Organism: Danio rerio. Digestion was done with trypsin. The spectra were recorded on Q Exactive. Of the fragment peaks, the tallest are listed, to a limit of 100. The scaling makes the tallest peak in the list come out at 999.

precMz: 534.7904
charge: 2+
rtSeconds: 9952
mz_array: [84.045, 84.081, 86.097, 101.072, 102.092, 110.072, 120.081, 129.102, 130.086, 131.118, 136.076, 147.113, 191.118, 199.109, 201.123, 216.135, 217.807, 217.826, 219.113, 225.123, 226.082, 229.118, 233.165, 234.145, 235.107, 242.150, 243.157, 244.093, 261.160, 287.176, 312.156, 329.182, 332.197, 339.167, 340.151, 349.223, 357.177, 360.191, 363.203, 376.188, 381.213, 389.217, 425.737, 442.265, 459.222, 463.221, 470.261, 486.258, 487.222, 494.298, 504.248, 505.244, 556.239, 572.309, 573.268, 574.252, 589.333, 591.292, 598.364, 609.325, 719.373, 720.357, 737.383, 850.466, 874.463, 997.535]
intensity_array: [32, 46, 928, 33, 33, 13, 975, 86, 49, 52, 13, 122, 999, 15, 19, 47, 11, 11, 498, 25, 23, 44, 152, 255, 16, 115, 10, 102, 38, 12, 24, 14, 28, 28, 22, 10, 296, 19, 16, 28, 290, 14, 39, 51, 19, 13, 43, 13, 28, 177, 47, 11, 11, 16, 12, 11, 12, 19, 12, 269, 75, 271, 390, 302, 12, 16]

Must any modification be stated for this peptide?
No.

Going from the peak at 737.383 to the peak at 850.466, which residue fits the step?
Subtraction gives 113.083, which matches the residue mass of leucine or isoleucine (L/I) (113.084).

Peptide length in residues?
It contains 9 residues.

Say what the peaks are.
147.113 → y1+ +K
234.145 → y2+ +S
381.213 → y3+ +F
494.298 → y4+ +I
609.325 → y5+ +D
737.383 → y6+ +Q
850.466 → y7+ +I
425.737 → y7++
997.535 → y8+ +F
219.113 → b2+ +AF
332.197 → b3+ +I
129.102 → y1-H2O+
130.086 → y1-NH3+
216.135 → y2-H2O+
363.203 → y3-H2O+
719.373 → y6-H2O+
720.357 → y6-NH3+
360.191 → y6-H2O++
191.118 → a2+
201.123 → DI-CO internal
229.118 → DI internal
233.165 → FI-CO internal
235.107 → FS internal
242.150 → IQ internal
244.093 → QD internal
261.160 → FI internal
357.177 → IQD internal
376.188 → DIF internal
389.217 → FIQ internal
463.221 → DIFS internal
470.261 → IQDI internal
504.248 → FIQD internal
84.045 → imm(Q-NH3)
84.081 → imm(K-NH3)
86.097 → imm(L/I)
101.072 → imm(Q)
120.081 → imm(F)

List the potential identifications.
AFIQDIFSK
Estimated confidence: 0.99

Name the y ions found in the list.
y1, y2, y3, y4, y5, y6, y7 and y8.

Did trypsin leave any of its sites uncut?
No, none.